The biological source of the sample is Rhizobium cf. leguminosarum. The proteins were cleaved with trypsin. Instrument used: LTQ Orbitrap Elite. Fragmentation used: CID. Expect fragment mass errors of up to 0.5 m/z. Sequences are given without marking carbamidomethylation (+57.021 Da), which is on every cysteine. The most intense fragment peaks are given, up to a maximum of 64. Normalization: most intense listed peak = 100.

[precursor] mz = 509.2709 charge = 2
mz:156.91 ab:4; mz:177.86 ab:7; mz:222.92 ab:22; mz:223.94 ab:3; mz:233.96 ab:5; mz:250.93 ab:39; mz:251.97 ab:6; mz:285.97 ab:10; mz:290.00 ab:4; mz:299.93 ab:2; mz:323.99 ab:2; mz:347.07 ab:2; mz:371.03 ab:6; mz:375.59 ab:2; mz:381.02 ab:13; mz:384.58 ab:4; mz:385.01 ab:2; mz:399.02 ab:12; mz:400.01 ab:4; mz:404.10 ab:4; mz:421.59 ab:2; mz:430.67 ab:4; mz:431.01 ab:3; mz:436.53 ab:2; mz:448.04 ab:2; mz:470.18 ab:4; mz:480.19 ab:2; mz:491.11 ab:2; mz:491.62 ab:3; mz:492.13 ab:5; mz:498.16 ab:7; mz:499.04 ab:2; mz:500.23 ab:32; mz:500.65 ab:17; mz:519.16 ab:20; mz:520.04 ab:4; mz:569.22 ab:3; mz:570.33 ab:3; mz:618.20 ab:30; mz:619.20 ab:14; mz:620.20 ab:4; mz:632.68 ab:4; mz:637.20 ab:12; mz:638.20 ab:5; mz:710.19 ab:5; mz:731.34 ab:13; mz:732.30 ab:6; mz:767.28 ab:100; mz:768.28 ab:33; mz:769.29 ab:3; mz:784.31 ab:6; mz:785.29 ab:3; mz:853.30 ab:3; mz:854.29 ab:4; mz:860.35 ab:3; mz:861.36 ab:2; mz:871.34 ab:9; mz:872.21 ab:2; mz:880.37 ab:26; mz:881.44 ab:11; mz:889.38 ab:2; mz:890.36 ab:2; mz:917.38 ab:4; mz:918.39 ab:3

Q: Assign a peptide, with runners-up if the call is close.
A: HLGSLEFSK, confident, 99%

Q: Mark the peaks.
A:
m/z 222.92: a2
m/z 250.93: b2
m/z 290.00: b3-H2O
m/z 381.02: y3
m/z 480.19: a5
m/z 492.13: y4-H2O
m/z 500.23: prec-H2O^2
m/z 637.20: b6
m/z 638.20: b6 iso1
m/z 710.19: y6
m/z 767.28: y7
m/z 768.28: y7 iso1
m/z 784.31: b7
m/z 785.29: b7 iso1
m/z 853.30: b8-H2O
m/z 871.34: b8
m/z 872.21: b8 iso1
m/z 880.37: y8
m/z 881.44: y8 iso1

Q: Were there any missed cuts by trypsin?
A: No missed sites.

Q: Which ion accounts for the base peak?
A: At m/z 767.28: y7, corresponding to the last 7 residues (GSLEFSK), charge 1+.

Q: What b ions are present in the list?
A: b2, b6, b7 and b8.